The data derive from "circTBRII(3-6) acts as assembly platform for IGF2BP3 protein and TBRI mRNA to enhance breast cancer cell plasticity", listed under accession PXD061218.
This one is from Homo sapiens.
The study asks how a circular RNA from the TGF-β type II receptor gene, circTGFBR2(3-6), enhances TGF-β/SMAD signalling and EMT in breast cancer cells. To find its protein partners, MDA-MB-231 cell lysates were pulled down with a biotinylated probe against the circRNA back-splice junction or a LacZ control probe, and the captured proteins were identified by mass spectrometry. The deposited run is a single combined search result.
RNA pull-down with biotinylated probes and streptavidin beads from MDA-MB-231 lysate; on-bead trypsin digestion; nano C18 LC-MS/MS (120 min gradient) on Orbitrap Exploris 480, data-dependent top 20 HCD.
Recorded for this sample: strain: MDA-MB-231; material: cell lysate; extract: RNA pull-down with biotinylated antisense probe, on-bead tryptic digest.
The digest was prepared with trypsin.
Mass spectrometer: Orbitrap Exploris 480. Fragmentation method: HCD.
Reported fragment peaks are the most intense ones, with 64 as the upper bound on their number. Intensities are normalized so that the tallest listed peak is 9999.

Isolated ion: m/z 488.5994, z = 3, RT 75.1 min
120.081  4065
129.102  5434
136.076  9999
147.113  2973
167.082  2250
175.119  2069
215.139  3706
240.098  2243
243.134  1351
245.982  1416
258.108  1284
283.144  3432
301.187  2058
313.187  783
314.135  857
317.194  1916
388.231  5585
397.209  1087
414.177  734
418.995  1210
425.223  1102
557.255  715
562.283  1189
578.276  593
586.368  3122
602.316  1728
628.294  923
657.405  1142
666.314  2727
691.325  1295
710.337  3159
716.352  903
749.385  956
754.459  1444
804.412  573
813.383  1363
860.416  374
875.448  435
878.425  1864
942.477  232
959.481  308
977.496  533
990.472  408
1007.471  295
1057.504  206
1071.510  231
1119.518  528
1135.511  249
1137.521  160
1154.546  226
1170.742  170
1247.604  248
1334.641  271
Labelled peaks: 175.119 is y1, 317.194 is y3, 388.231 is y4, 586.368 is y6, 657.405 is y7, 754.459 is y8, 397.209 is b4, 710.337 is b7, 878.425 is b9, 977.496 is b10, 860.416 is b9-H2O, 959.481 is b10-H2O, 313.187 is internal VAAA, 314.135 is internal EPS
Possible identities:
1. GPLEPSEPAVVAAAR (99%)
Precursor mass error: -1.1 ppm | Explained intensity: 29% | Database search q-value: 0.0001 | From protein: DNA-3-methyladenine glycosylase (MPG, P29372) | Precursor neutral mass: 1462.776 Da